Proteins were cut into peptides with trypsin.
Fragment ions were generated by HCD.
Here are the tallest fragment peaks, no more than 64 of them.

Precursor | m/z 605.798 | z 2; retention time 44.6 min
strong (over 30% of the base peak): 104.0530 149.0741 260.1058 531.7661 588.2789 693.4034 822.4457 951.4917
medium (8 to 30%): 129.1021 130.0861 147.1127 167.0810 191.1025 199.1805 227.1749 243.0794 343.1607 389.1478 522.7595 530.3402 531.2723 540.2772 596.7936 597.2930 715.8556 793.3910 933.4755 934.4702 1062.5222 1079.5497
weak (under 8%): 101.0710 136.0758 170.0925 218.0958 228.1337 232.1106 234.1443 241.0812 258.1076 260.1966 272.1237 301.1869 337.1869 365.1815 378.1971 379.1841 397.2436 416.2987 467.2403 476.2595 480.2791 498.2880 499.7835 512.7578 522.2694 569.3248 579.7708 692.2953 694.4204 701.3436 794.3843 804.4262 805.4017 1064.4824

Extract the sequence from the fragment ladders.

Precursor neutral mass is 1209.581 Da (m/z 605.798, charge state 2+).

y ladder (C-terminus first), start = water + proton (19.018):
y1 147.1127: +128.0949 = K
y2 260.1966: +113.0839 = L/I
y3 416.2987: +156.1021 = R
y4 530.3402: +114.0415 = N
y5 693.4034: +163.0632 = Y
y6 822.4457: +129.0423 = E
y7 951.4917: +129.0460 = E
y8 1079.5497: +128.0580 = Q
Going from the last y ion to the whole peptide (MH+): 131.04 = M

With a proton (1.007) as the starting point, the b ladder from the N-terminus reads:
b2 260.1058: +259.0985 = a mass that would fit C(+57.02) + V, or M + Q
b3 389.1478: +129.0420 = E
b? 1064.4824: +675.3346 = an unread stretch
Beyond the last b ion, up to the whole peptide (MH+, less water): 128.10 = K

The peptide assignment is MQEEYNRIK, for which the calculated mass is 1209.581 Da. Telling L from I takes more than these masses.

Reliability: very strong, 99%
Marked peaks:
mz,ion
951.4917,y7
104.0530,imm. M
260.1058,b2
531.7661,y8-NH3²⁺
822.4457,y6
693.4034,y5
243.0794,b2-NH3
147.1127,y1
540.2772,y8²⁺
531.2723,y8-H2O²⁺
129.1021,y1-H2O
130.0861,y1-NH3
389.1478,b3
530.3402,y4
597.2930,precursor-H2O²⁺ isotope
1062.5222,y8-NH3
934.4702,y7-NH3
1079.5497,y8
933.4755,y7-H2O
596.7936,precursor-H2O²⁺
258.1076,internal QE
101.0710,imm. Q
260.1966,y2
467.2403,y7-H2O²⁺
416.2987,y3
136.0758,imm. Y
232.1106,a2
1064.4824,b8